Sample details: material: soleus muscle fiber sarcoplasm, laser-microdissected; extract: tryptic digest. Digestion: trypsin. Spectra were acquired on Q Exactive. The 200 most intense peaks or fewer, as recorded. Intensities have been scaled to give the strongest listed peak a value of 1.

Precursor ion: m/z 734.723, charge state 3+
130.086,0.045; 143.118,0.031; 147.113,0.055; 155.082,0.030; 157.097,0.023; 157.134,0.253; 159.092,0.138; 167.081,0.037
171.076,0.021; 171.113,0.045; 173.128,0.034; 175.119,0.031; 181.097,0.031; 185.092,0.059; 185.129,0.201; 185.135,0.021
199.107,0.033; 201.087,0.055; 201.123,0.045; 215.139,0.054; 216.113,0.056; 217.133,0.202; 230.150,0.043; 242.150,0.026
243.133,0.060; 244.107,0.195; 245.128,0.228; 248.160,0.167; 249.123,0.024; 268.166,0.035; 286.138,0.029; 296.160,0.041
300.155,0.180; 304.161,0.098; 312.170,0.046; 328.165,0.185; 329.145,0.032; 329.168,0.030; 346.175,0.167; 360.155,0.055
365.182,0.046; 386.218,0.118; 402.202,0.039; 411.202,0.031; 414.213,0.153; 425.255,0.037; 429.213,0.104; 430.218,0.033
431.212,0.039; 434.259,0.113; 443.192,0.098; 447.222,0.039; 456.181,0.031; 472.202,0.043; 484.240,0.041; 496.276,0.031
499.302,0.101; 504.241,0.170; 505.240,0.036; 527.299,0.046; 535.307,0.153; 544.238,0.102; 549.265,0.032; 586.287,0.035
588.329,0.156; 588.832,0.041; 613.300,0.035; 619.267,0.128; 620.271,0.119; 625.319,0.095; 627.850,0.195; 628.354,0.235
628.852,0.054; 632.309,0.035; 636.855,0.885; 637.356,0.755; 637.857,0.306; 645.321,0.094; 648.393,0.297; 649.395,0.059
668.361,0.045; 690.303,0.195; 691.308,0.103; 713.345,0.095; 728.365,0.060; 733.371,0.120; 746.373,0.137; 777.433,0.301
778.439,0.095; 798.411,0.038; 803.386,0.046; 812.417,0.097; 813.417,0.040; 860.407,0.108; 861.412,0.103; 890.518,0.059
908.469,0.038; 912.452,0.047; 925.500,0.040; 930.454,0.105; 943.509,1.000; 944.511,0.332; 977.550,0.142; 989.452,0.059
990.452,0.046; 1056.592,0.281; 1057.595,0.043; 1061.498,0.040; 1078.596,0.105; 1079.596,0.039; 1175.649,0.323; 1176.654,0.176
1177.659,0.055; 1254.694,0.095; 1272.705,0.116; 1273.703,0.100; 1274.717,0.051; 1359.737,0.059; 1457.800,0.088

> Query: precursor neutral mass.
By the relation M = (m/z − 1.00728) × 3, M is 2201.147 Da.

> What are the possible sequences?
{"ALDPFTTPSPPTSLEITSVTK": 0.98}

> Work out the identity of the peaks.
y1 at 147.11, y2 at 248.16, y4 at 434.26, y5 at 535.31, y6 at 648.39, y7 at 777.43, y8 at 890.52, y9 at 977.55, y10 at 1078.60, y11 at 1175.65, y11++ at 588.33, y12 at 1272.71, y12++ at 636.86, y13 at 1359.74, b2 at 185.13, b3 at 300.16, b6 at 645.32, b7 at 746.37, b9 at 930.45, y1-NH3 at 130.09, y2-H2O at 230.15, y12-H2O at 1254.69, y12-H2O++ at 627.85, b7-H2O at 728.37, b9-H2O at 912.45, a2 at 157.13, internal PS-CO at 157.10, internal PS-H2O at 167.08, internal SL-CO at 173.13, internal TP-H2O at 181.10, internal PS at 185.09, internal TP at 199.11, internal SL at 201.12, internal IT at 215.14, internal PF-CO at 217.13, internal LE at 243.13, internal PF at 245.13, internal FT at 249.12, internal TPS at 286.14, internal PPT at 296.16, internal PFT-H2O at 328.17, internal PFT at 346.18, internal DPF at 360.16, internal TSLE at 431.21, internal PFTT at 447.22, internal PPTSL at 496.28, internal PPTSLE at 625.32, internal PFT-H2O M+1 at 329.17, y11++ M+1 at 588.83, y12-H2O++ M+1 at 628.35, y12-H2O++ M+2 at 628.85, y12++ M+1 at 637.36, y12++ M+2 at 637.86, y6 M+1 at 649.40, y7 M+1 at 778.44, y10 M+1 at 1079.60, y11 M+1 at 1176.65, y11 M+2 at 1177.66, y12 M+1 at 1273.70, y12 M+2 at 1274.72
Likely also present: GIGWLPLGSLEAEK (2+, m/z 735.40): b2 at 171.11, b4 at 414.21, b5 at 527.30, y7 at 733.37, y9 at 943.51, y10 at 1056.59